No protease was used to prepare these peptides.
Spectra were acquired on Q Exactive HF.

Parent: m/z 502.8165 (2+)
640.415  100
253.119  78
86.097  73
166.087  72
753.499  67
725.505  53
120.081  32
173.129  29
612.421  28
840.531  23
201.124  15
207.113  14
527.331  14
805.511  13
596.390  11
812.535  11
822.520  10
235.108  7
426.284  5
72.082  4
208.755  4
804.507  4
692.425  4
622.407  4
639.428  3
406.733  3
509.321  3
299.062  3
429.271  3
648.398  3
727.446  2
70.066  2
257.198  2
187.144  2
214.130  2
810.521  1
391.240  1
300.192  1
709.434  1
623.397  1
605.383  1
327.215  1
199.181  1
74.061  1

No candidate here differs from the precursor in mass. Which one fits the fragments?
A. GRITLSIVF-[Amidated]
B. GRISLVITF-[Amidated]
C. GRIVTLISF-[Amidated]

C, sequence GRIVTLISF-[Amidated]. Counting the matched b and y ions gives 3 for A, 4 for B and 7 for C.

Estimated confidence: very strong
Peak labels: b6 (640.415); L/I immonium (86.097); b7 (753.499); a7 (725.505); F immonium (120.081); VT-CO internal (173.129); a6 (612.421); b8 (840.531); VT internal (201.124); b5 (527.331); a8 (812.535); b8-H2O (822.520); b4 (426.284); V immonium (72.082); b6-H2O (622.407); b5-H2O (509.321); b2 (214.130); b3 (327.215); T immonium (74.061)